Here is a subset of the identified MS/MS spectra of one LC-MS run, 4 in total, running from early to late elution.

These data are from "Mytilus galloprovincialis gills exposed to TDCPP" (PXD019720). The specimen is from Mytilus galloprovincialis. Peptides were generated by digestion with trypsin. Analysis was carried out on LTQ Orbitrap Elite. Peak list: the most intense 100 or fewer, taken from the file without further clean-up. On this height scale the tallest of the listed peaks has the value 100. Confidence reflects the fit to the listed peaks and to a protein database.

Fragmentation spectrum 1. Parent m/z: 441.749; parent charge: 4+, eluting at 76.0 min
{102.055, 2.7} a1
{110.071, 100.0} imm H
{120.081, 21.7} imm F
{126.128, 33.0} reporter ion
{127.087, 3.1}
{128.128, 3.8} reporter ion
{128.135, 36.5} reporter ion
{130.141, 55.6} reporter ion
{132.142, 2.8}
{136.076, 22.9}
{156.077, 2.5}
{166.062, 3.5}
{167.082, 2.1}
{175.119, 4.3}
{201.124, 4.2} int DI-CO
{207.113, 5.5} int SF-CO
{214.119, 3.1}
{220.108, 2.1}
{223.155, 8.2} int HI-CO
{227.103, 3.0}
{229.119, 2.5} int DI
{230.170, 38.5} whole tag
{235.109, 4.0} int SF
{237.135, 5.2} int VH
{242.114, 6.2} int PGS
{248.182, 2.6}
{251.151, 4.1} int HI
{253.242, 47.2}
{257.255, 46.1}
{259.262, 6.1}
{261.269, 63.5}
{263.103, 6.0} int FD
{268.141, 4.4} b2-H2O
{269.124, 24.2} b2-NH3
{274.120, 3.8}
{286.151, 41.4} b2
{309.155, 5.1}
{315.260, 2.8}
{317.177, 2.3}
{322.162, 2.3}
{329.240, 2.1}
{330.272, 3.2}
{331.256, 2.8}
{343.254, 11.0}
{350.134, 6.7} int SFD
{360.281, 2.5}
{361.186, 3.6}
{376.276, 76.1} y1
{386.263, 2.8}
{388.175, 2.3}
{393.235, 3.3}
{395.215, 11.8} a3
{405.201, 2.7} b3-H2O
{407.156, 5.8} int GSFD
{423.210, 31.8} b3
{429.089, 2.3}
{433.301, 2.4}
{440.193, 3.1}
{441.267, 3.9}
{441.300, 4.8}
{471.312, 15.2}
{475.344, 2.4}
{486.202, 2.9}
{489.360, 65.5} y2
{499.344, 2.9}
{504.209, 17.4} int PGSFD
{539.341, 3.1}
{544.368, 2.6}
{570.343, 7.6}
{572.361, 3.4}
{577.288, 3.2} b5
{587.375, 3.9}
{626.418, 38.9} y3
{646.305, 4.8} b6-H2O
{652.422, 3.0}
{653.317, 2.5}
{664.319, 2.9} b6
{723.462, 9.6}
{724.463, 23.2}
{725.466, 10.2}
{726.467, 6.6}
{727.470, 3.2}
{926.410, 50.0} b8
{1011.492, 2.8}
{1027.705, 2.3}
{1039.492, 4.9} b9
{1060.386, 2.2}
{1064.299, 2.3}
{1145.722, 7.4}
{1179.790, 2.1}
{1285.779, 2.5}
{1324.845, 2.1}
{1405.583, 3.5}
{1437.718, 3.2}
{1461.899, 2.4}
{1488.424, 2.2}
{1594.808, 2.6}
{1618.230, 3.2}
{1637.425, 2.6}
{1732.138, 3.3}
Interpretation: ERHPGSFDIVHIK[TMT6plex]
Probability correct: 99%
Matched intensity: 63%

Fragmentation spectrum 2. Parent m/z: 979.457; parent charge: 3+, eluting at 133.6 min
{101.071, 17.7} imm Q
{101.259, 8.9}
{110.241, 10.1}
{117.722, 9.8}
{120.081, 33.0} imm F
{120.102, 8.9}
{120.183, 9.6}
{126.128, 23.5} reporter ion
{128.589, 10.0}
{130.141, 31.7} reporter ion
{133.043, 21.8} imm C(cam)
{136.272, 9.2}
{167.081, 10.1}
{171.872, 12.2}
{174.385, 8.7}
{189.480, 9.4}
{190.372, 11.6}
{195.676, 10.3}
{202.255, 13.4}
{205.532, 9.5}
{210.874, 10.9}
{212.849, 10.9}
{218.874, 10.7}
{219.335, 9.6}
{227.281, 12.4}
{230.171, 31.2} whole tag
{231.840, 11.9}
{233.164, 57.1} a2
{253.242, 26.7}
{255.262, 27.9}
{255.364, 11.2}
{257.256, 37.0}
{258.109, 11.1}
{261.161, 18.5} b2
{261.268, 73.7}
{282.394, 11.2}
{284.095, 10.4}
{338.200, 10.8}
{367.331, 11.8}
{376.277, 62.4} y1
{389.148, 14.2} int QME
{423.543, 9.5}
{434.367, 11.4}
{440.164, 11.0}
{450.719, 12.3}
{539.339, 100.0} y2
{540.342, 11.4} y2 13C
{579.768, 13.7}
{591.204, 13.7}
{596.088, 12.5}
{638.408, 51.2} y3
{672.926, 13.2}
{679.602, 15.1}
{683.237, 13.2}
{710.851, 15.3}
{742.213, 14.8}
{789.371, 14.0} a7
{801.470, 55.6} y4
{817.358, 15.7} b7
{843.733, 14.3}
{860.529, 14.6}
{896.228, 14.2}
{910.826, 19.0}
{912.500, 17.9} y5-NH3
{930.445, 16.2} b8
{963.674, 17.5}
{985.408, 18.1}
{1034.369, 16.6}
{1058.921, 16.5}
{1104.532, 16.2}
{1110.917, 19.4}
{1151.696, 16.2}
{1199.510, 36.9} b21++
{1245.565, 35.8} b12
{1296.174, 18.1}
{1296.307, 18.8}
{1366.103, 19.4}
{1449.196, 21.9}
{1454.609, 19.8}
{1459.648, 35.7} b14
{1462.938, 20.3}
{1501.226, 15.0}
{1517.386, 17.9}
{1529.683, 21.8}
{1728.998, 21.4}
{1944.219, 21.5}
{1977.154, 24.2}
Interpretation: FLAC[Carbamidomethyl]STHLGSGNVDC[Carbamidomethyl]QMEQYVYK[TMT6plex]
Probability correct: 90%
Matched intensity: 41%

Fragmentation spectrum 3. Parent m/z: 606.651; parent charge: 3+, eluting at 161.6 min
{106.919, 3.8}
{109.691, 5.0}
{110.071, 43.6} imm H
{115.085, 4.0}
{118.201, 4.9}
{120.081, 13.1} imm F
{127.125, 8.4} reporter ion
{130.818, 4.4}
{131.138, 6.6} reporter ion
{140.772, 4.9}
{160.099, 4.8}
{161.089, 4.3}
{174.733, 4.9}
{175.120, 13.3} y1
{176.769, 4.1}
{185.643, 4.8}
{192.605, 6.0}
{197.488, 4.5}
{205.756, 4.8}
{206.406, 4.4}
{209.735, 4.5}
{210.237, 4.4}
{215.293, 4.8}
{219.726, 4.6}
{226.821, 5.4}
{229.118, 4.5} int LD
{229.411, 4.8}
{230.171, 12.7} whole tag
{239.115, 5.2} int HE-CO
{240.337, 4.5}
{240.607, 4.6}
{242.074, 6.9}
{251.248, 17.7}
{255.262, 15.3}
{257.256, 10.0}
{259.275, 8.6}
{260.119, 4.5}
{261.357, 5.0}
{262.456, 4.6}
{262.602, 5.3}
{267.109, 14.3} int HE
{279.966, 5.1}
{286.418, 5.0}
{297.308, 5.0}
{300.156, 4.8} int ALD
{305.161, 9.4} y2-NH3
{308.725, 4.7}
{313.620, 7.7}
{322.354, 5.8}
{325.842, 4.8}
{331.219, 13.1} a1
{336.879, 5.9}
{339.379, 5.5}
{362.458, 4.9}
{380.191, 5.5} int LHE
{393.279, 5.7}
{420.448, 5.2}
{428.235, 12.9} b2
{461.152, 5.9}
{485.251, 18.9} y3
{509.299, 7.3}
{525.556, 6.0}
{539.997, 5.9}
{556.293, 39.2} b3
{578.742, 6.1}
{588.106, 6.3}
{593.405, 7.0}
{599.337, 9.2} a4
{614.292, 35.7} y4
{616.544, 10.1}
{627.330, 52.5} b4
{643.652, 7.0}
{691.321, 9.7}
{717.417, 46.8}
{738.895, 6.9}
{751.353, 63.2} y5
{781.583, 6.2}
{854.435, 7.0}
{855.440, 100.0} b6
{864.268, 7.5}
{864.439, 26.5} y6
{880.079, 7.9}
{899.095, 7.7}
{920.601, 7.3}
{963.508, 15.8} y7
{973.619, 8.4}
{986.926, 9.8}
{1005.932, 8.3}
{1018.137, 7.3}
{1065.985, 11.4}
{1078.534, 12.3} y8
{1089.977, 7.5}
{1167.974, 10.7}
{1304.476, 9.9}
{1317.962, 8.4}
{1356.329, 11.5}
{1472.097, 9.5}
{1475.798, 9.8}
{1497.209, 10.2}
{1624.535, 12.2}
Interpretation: [TMT6plex]-ES[Dehydrated]QALDVLHEYFR
Probability correct: 85%
Alternatives: anything else (15%)
Matched intensity: 49%

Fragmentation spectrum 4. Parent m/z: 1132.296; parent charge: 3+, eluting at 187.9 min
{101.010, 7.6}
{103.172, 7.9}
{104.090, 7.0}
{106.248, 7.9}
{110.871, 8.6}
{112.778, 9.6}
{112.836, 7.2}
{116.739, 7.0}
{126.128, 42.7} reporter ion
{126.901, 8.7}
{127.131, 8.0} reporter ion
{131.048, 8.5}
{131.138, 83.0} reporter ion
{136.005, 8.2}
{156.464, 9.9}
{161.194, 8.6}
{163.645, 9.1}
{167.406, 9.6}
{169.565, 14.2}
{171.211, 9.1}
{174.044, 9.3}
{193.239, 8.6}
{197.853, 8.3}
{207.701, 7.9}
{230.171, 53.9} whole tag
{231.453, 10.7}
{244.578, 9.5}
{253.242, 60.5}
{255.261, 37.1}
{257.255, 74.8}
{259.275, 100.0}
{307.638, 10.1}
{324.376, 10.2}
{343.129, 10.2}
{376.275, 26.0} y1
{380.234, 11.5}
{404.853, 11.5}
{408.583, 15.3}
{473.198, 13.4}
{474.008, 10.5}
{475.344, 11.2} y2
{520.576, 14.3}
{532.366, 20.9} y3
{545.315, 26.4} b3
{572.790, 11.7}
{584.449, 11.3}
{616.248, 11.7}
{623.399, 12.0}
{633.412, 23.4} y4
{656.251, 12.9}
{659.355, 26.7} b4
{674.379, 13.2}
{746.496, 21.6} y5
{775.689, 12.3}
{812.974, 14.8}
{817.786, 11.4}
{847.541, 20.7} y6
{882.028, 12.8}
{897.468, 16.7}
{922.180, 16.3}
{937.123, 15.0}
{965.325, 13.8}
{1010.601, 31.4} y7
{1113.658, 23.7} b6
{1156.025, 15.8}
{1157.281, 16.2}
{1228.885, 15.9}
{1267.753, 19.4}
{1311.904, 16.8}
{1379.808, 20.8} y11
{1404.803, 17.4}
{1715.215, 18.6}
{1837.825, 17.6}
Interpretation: [TMT6plex]-SLDNPK[TMT6plex]PIVEFDSN[Deamidated]GVNVYTLTGVK[TMT6plex]
Probability correct: 90%
Matched intensity: 33%